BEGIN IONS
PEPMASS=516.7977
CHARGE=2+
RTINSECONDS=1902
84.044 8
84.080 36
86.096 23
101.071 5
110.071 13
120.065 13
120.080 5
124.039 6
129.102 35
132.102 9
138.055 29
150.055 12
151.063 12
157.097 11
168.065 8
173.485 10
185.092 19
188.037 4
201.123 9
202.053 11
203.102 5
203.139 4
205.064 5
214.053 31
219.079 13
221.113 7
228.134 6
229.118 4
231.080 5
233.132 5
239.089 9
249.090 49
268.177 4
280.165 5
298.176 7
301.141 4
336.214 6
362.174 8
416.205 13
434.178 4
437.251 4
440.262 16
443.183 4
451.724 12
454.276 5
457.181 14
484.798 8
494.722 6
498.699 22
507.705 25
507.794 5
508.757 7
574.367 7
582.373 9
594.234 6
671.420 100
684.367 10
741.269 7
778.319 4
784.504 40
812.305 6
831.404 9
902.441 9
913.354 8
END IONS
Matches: {"TM[Oxidation]LPSIRKA": 0.90}
Modified residues: oxidation on M2 | Molecular formula: C44H81N13O13S | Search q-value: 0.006 | Protein match: E3 ubiquitin-protein ligase HECTD1 (HECTD1, Q9ULT8) | Location: 535-543 | Order taken from the database: T1-M2, S5-A9
Fragment ions: K-NH3 immonium (84.080); L/I immonium (86.096); b2-CH4SO (185.092); y2-NH3 (201.123); b2-H2O (231.080); b2 (249.090); b3-CH4SO (298.176); y6++ (336.214); b3 (362.174); int. PSIR (454.276); precursor-CH4SO++ (484.798); precursor-H2O++ (507.794); y5 (574.367); int. PSIRK (582.373); y6 (671.420); y7 (784.504)

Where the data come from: The sample derives from Homo sapiens. Sample conditions: run type: fraction series; strain: SK-N-MC expressing HLA-A*02:01; material: cells; health: Ewing sarcoma; treatment: interferon gamma; dose: 100 IU/mL; time: 24 h; extract: HLA class I peptides (bb7.2 immunoprecipitation); fraction: 6. Take into account that no protease digestion was applied to these peptides. How were the spectra acquired? On Orbitrap Fusion, using HCD.